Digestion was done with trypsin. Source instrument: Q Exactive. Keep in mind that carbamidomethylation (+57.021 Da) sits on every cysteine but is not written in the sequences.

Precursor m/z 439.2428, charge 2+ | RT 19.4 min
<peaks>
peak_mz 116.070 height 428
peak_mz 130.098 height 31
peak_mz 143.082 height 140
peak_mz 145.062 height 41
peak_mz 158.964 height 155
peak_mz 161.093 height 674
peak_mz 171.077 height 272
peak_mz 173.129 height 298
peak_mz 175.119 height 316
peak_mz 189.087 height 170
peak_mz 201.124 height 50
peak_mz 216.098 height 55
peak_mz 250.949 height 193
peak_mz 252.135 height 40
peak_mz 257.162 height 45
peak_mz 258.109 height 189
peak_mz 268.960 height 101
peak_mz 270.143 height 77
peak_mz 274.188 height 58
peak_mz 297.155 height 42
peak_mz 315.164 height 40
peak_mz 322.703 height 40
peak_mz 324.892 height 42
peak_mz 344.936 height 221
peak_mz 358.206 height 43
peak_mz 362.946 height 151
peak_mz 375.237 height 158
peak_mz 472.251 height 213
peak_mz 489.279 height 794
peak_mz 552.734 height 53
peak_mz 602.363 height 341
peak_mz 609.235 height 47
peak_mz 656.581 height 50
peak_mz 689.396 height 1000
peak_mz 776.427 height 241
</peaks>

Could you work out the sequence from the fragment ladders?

The precursor at m/z 439.2428, charge 2+, has a neutral mass of 876.471 Da.

From the C-terminus, the y series, with water plus one proton (19.018) as its origin:
y1 175.119: +156.101 = R
y2 274.188: +99.069 = V
y3 375.237: +101.049 = T
y4 489.279: +114.042 = N
y5 602.363: +113.084 = L/I
y6 689.396: +87.033 = S
y7 776.427: +87.031 = S
Between the last y ion and the whole peptide (MH+): 101.05 = T

The matched peptide is TSSLNTVR, calculated mass 876.466 Da. Telling L from I takes more than these masses.

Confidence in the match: 0.99
Annotated peaks:
ion	m/z
a2	161.093
b2-18	171.077
int SL-28	173.129
y1	175.119
b2	189.087
int SL	201.124
int NT	216.098
y2-17	257.162
b3-18	258.109
y2	274.188
int SLN-18	297.155
int SLN	315.164
y3-17	358.206
y3	375.237
y4-17	472.251
y4	489.279
y5	602.363
y6	689.396
y7	776.427